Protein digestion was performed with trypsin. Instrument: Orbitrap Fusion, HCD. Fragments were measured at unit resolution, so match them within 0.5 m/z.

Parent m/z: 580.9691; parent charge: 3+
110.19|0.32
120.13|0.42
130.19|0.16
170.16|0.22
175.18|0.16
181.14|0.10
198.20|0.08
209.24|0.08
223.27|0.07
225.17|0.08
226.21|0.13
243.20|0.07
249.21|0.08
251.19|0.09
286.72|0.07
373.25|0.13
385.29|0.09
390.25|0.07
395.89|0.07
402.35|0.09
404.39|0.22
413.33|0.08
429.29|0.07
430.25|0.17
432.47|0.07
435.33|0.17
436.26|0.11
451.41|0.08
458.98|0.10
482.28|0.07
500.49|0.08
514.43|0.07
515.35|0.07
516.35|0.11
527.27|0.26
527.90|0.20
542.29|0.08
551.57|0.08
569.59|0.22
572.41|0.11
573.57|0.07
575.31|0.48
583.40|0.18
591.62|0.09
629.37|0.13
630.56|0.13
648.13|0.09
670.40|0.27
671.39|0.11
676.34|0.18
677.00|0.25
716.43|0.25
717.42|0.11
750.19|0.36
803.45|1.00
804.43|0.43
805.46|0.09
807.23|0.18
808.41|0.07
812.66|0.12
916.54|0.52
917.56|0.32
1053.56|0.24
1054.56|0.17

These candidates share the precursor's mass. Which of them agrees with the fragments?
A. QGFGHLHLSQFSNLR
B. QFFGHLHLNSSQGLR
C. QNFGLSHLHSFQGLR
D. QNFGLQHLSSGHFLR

Choice D, QNFGLQHLSSGHFLR. The number of matched b and y ions is 9 for A, 3 for B, 8 for C and 20 for D.

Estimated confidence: 0.99
Peak identities:
  110.19 imm(H)
  120.13 imm(F)
  175.18 y(1)
  225.17 b(2)-18
  226.21 b(2)-17
  243.20 b(2)
  286.72 y(4)^2+
  373.25 b(3)-17
  390.25 b(3)
  402.35 y(7)^2+
  404.39 b(7)-18^2+
  413.33 b(7)^2+
  429.29 b(4)-18
  430.25 b(4)-17
  432.47 y(11)^3+
  435.33 y(3)
  451.41 y(12)^3+
  458.98 y(8)^2+
  500.49 y(13)^3+
  527.27 y(9)^2+
  542.29 b(5)-18
  572.41 y(4)
  575.31 precursor-18^3+
  591.62 y(10)^2+
  629.37 y(5)
  648.13 y(11)^2+
  670.40 b(6)-18
  676.34 y(12)^2+
  716.43 y(6)
  717.42 y(6) isotope
  750.19 y(13)^2+
  803.45 y(7)
  804.43 y(7) isotope
  807.23 y(14)^2+
  916.54 y(8)
  917.56 y(8) isotope
  1053.56 y(9)
  1054.56 y(9) isotope